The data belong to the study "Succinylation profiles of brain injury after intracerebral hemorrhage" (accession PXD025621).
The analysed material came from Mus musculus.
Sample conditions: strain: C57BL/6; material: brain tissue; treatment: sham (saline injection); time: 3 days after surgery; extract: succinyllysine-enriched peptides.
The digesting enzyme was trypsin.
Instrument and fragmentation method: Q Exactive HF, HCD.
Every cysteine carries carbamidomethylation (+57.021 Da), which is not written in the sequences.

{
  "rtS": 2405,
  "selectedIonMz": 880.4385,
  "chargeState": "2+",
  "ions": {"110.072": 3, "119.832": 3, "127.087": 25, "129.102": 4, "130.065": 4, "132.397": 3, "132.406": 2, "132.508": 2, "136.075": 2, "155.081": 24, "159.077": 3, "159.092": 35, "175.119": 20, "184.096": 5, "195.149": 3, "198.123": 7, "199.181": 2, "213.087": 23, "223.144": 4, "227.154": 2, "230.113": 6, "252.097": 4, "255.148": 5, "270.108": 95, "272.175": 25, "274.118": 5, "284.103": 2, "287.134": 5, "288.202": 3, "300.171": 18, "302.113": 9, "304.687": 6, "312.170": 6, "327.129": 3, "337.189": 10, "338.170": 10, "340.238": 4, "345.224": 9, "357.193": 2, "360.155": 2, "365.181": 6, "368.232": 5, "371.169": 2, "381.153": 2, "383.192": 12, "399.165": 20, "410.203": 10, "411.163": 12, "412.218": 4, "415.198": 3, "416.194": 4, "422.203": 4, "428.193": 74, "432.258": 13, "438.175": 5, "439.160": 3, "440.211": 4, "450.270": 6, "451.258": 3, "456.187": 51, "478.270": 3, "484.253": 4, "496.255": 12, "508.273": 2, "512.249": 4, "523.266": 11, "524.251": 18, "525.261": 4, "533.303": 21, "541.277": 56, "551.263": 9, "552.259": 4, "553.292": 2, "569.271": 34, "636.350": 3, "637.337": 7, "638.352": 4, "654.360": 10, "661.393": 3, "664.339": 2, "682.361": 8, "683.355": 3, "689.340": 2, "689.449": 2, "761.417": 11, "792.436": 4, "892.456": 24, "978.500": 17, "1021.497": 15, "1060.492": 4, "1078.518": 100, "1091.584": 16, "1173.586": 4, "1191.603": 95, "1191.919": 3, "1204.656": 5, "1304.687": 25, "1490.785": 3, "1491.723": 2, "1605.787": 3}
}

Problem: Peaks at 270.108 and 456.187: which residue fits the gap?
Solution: Between the peaks lies a gap of 186.079, matching tryptophan (W), for which the residue mass is 186.079.

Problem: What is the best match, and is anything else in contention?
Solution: GPDWILGEMK[Succinyl]TSGLR (near certain)

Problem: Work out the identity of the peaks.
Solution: 1078.518 [y9], 1191.603 [y10], 270.108 [b3], 428.193 [a4], 541.277 [a5], 456.187 [b4], 159.092 [imm(W)], 569.271 [b5], 272.175 [WI-CO internal], 1304.687 [y11], 127.087 [a2], 892.456 [y7], 155.081 [b2], 213.087 [PD internal], 533.303 [y5], 399.165 [PDW internal], 175.119 [y1], 300.171 [WI internal], 1021.497 [y8], 432.258 [y4], 761.417 [y6], 654.360 [a6], 551.263 [b5-H2O], 302.113 [DW internal], 345.224 [y3], 682.361 [b6], 438.175 [b4-H2O], 274.118 [DW-CO internal], 1173.586 [y10-H2O], 252.097 [b3-H2O], 512.249 [PDWI internal], 1605.787 [y13], 415.198 [DWI internal], 288.202 [y2], 664.339 [b6-H2O]